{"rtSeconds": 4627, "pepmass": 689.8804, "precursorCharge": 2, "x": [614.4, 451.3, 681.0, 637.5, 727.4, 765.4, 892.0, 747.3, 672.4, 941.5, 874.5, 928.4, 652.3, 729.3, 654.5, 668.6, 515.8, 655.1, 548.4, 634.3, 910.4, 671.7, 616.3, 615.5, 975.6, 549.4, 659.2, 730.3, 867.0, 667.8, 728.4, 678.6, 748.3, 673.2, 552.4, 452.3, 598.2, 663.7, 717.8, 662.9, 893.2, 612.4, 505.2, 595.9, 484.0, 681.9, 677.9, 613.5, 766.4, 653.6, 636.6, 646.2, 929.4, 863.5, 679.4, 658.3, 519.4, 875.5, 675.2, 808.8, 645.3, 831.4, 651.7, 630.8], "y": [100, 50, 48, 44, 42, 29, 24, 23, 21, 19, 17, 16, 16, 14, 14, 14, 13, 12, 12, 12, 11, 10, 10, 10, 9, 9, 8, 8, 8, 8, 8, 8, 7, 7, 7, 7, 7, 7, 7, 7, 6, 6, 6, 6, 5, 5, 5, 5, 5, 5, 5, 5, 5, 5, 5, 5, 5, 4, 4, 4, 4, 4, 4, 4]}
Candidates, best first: {"STSQTFIYK(+304.21)": "99%"}
Modified residues: a TMTpro tag on K9 | Chemical formula: C57[13C]7H100N12[15N]2O19 | Calculated monoisotopic mass: 1377.7465 Da | Precursor mass error: -0.2 ppm | Share of listed intensity explained: 56% | Organism: Homo sapiens | Measured neutral mass: 1377.746 Da | Order not shown by the fragments: S1-Q4
Peak annotations: 451.3 (y1) | 614.4 (y2) | 727.4 (y3) | 874.5 (y4) | 975.6 (y5) | 505.2 (b5) | 652.3 (b6) | 765.4 (b7) | 928.4 (b8) | 637.5 (y8-H2O^2) | 634.3 (b6-H2O) | 747.3 (b7-H2O) | 910.4 (b8-H2O) | 681.0 (p-H2O^2) | 452.3 (y1+i) | 615.5 (y2+i) | 728.4 (y3+i) | 766.4 (b7+i) | 875.5 (y4+i) | 929.4 (b8+i)

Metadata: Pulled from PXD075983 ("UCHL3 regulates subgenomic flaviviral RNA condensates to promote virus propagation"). Taxon: Homo sapiens. Sample details: strain: HEK293; material: streptavidin pulldown of cell lysate; extract: biotinylated proteins (BASU proximity labelling, streptavidin enrichment); mixed conditions: ZIKV sfRNA-BoxB or control RNA motif, Zika virus or mock infection. The peptides come from proteins digested with trypsin. Data were collected with CID fragmentation on Q Exactive HF. Fragment tolerance: 0.5 m/z.